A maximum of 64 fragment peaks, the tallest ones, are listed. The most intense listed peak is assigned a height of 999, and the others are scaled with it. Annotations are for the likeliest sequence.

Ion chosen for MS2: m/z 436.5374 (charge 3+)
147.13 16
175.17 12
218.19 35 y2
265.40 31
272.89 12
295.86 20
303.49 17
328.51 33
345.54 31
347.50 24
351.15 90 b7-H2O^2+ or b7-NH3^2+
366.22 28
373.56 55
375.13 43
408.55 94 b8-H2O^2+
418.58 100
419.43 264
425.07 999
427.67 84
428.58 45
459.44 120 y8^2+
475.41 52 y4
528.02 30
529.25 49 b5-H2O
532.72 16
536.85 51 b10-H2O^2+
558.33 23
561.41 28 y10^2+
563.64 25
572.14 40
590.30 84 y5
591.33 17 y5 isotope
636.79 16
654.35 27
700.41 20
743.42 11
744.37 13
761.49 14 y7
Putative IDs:
* EGGFRGNDQEAK [firm, 99%]
Modifications: none
Precursor mass error: +0.1 ppm
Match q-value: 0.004
Taxon: Synechocystis sp.
Neutral mass: 1306.590 Da
Cleavage: one end was not made by the enzyme

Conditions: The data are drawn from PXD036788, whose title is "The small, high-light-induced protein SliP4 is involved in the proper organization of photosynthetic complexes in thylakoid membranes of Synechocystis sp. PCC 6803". The sample comes from Synechocystis sp. PCC 6803. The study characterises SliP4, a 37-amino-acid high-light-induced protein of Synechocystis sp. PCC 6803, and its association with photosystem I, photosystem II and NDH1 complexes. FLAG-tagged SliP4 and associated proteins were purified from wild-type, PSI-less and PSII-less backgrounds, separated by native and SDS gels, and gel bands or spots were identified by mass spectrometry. Digest: trypsin. Instrument: LTQ Orbitrap Velos. The fragment scans are low resolution (about ±0.5 m/z).